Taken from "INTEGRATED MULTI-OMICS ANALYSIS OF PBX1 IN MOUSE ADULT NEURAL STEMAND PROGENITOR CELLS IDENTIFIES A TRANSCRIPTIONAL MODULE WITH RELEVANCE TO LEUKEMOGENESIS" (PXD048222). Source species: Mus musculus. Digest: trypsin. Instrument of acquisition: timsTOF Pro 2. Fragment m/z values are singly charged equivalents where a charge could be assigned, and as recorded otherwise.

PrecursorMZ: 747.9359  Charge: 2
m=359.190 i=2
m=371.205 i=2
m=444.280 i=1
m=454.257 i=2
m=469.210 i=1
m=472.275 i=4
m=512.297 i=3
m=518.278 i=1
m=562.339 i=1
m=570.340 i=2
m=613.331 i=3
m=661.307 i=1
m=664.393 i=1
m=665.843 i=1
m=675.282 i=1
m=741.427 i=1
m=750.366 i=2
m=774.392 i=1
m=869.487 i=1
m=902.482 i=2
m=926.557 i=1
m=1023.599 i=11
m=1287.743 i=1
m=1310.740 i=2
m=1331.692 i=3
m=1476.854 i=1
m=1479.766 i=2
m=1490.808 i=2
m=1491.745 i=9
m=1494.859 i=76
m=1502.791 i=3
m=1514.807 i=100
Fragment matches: y5 (570.34); y8 +EVK (926.56); y9 +P (1023.60); y9++ (512.30); y12 +STV (1310.74); b5 (472.28); b5-H2O (454.26); a5 (444.28); p (1494.86)
ID: ALSTVPEVKPQGLR (90%)
Modifications: none
Molecular formula: C66H115N19O20
Calculated monoisotopic mass: 1493.8566 Da
Precursor error: +0.4 ppm
Explained intensity: 42%
Backbone bonds with an ion: 4 of 13
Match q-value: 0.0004
Source protein: NK-tumor recognition protein (Nktr, P30415)
Protein positions: 1241-1254
Species: Mus musculus
Observed mass: 1493.857 Da
Order taken from the database: A1-L2, S3-V5, E7-K9, P10-R14